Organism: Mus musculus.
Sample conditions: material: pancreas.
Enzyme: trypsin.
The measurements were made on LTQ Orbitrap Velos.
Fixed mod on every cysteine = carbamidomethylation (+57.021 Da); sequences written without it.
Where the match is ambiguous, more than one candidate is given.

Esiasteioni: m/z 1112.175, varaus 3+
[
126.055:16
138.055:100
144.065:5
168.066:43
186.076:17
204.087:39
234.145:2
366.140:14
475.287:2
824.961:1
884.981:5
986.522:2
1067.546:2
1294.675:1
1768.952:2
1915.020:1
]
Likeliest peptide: unidentified